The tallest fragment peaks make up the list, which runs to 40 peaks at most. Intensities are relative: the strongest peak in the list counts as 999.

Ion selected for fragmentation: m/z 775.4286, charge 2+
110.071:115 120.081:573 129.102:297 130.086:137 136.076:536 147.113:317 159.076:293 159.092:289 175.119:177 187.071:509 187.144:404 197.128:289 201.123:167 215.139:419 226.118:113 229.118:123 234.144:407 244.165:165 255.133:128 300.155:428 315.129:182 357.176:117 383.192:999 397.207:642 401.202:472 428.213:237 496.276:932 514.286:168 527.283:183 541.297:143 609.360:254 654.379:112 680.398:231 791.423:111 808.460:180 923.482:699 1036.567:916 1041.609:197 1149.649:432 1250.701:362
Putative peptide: DALTLLDQAIVYSK, 0.99
Modifications: none
Molecular formula: C70H116N16O23
Calculated mass: 1548.8399 Da
Backbone bonds with an ion: 12 of 13
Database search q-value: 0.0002
Stretches of unproven order: D1-A2
Ions assigned:
147.11: y1
234.14: y2
397.21: y3
496.28: y4
609.36: y5
680.40: y6
808.46: y7
923.48: y8
1036.57: y9
1149.65: y10
1250.70: y11
187.07: b2
300.16: b3
401.20: b4
514.29: b5
129.10: y1-H2O
130.09: y1-NH3
791.42: y7-NH3
383.19: b4-H2O
159.08: a2
187.14: internal-LT-CO
197.13: internal-LT-H2O
201.12: internal-LD-CO
215.14: internal-LT
229.12: internal-LD
315.13: internal-DQA
357.18: internal-LDQ
428.21: internal-LDQA
136.08: imm. Y

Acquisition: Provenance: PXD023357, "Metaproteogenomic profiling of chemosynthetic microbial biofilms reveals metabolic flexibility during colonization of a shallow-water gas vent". Conditions of this sample: organism: microbial mat metagenome (Epsilon- and Gammaproteobacteria); material: filamentous microbial biofilm; setting: shallow-water marine gas vent, about 3 m depth; extract: total protein, Laemmli buffer and urea, in-gel trypsin digest; method: label-free nanoLC-MS/MS, C18, Q Exactive HF, data-dependent acquisition. Digestion: trypsin.